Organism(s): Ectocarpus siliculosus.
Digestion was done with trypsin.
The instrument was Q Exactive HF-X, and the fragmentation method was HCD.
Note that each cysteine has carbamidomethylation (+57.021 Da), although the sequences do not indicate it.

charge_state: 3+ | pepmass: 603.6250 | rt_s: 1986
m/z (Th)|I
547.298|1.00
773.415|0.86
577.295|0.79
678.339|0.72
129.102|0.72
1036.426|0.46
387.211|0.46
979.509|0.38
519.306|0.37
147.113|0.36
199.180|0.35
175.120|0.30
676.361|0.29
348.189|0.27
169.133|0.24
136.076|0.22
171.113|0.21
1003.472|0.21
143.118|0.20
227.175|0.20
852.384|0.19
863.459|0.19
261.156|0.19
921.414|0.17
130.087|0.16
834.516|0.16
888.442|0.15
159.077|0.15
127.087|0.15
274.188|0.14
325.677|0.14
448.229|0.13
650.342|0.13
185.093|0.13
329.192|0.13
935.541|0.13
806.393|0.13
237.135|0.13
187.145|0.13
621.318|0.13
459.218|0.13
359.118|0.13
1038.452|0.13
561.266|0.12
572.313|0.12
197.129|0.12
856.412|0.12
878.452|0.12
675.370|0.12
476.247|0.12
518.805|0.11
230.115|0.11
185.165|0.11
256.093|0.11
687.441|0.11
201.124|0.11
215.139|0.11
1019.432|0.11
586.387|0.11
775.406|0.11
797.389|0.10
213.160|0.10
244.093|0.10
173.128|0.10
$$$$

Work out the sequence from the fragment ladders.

Neutral precursor mass: 1807.853 Da, from m/z 603.6250 at charge 3+.

Starting from water plus a proton (19.018), the y series reads from the C-terminus:
y1 147.113: +128.095 = K
y2 261.156: +114.043 = N
y3 348.189: +87.033 = S
y4 476.247: +128.058 = Q
y5 577.295: +101.048 = T
y6 676.361: +99.066 = V
y7 773.415: +97.054 = P
y8 888.442: +115.027 = D
y9 1003.472: +115.030 = D
From the final y ion to the whole peptide (MH+): 805.39 = residues not identified by this step

The b ladder begins at 1.007 (a proton) and is read from the N-terminus:
b ion 448.229: +447.222 = residues not identified by this step
b ion 547.298: +99.069 = V
b ion 678.339: +131.041 = M
b ion 806.393: +128.054 = Q

Combined: (447.222 Da)VMQDDPVTQSNK. These steps give only the mass of each gap.

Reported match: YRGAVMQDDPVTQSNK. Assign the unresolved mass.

The gap of 447.222 is YRGA, calculated 447.223.
Its calculated mass is 1807.852 Da, and the precursor gives 1807.853.

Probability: 99%
Labelled peaks: 129.102 [y1-H2O], 130.087 [y1-NH3], 136.076 [imm(Y)], 143.118 [internal AV-CO], 147.113 [y1], 169.133 [internal PV-CO], 171.113 [internal AV], 173.128 [internal VT-CO], 197.129 [internal PV], 201.124 [internal VT], 230.115 [y4-NH3++], 244.093 [internal QD], 261.156 [y2], 348.189 [y3], 359.118 [internal QDD], 387.211 [y7++], 448.229 [b4], 459.218 [y4-NH3], 476.247 [y4], 519.306 [a5], 547.298 [b5], 577.295 [y5], 650.342 [a6], 676.361 [y6], 678.339 [b6], 773.415 [y7], 806.393 [b7], 888.442 [y8], 1003.472 [y9], 1019.432 [b9-NH3]